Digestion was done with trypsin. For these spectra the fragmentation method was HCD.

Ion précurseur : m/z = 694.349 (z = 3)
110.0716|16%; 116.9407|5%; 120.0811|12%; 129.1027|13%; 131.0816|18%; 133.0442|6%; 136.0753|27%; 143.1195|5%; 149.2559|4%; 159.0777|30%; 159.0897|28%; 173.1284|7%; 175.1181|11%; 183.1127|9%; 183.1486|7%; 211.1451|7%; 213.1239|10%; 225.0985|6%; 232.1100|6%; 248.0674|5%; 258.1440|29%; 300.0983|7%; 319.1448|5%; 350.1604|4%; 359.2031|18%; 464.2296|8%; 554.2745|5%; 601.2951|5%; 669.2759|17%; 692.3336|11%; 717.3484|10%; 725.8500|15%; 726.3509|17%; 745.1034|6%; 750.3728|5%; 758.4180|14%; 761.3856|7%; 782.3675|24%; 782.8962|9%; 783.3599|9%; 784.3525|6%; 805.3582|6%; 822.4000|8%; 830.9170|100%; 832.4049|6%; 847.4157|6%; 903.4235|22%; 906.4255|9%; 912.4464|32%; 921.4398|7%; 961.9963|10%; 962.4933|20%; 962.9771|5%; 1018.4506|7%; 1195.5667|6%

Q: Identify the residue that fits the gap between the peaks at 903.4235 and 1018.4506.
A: The residue matching the gap of 115.0271 is aspartate (D), residue mass 115.0269.

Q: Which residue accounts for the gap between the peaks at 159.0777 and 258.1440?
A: Gap of 99.0663 observed, consistent with residue mass 99.0684 for valine (V).

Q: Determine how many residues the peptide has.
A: 18 residues.

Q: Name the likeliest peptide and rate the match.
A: {"SAVYPLLYRDGEQTEPSR": 0.99}

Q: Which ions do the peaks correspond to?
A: 131.0816 [a(2)] | 136.0753 [imm(Y)] | 159.0777 [b(2)] | 175.1181 [y(1)] | 183.1486 [internal PL-CO] | 211.1451 [internal PL] | 258.1440 [b(3)] | 359.2031 [y(3)] | 717.3484 [y(6)] | 725.8500 [y(12) 2+] | 726.3509 [y(12) 2+ iso1] | 758.4180 [internal PLLYRD] | 822.4000 [y(14)-NH3 2+] | 830.9170 [y(14) 2+] | 903.4235 [y(8)] | 912.4464 [y(15) 2+] | 961.9963 [y(16) 2+] | 962.4933 [y(16) 2+ iso1] | 1018.4506 [y(9)]

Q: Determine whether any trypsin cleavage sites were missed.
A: The count is 1, after R9.

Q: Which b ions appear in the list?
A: b2 and b3.